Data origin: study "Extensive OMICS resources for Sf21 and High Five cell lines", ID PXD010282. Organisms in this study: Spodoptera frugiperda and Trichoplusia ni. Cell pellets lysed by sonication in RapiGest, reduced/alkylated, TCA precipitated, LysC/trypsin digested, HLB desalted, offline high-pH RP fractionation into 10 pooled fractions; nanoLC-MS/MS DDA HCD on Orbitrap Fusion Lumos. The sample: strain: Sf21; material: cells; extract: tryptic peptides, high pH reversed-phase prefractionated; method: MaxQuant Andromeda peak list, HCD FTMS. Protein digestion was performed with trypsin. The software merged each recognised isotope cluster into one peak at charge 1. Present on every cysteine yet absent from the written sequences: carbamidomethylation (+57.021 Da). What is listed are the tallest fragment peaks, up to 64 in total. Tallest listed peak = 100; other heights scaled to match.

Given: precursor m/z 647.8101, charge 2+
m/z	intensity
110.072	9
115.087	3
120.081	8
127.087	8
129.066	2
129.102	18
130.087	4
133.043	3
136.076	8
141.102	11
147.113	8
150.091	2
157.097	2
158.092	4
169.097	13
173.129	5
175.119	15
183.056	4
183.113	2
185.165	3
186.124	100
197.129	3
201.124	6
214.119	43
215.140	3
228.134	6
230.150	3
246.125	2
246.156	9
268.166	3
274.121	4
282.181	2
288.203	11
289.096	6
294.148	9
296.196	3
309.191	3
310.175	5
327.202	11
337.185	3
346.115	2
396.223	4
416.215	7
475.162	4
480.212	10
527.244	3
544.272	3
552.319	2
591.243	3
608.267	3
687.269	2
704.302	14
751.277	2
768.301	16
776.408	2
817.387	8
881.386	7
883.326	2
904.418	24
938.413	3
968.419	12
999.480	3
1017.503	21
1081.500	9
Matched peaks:
| m/z | ion |
|---|---|
| 129.102 | y(1)-H2O+ |
| 130.087 | y(1)-NH3+ |
| 133.043 | immonium C(cam) |
| 147.113 | y(1)+ |
| 173.129 | internal LS-CO |
| 183.113 | internal LS-H2O |
| 186.124 | a(2)+ |
| 201.124 | internal LS |
| 214.119 | b(2)+ |
| 230.150 | y(2)-CH4SO+ |
| 246.125 | internal IC-CO |
| 274.121 | internal IC |
| 289.096 | internal CQ |
| 294.148 | y(2)+ |
| 309.191 | b(3)-H2O+ |
| 310.175 | b(3)-NH3+ |
| 327.202 | b(3)+ |
| 346.115 | internal CQG |
| 396.223 | b(4)-H2O+ |
| 416.215 | y(4)-CH4SO+ |
| 475.162 | internal CQGE |
| 480.212 | y(4)+ |
| 544.272 | y(5)-CH4SO+ |
| 591.243 | y(5)-NH3+ |
| 608.267 | y(5)+ |
| 704.302 | y(6)-CH4SO+ |
| 751.277 | y(6)-NH3+ |
| 768.301 | y(6)+ |
| 817.387 | y(7)-CH4SO+ |
| 881.386 | y(7)+ |
| 904.418 | y(8)-CH4SO+ |
| 968.419 | y(8)+ |
| 1017.503 | y(9)-CH4SO+ |
| 1081.500 | y(9)+ |
Proposed peptide: NVLSICQGEM[Oxidation]K - high, 99%
PTMs: oxidation on M10
Chemical formula: C52H91N15O19S2
Precursor error: -0.0 ppm
Order not shown by the fragments: N1-V2, G8-E9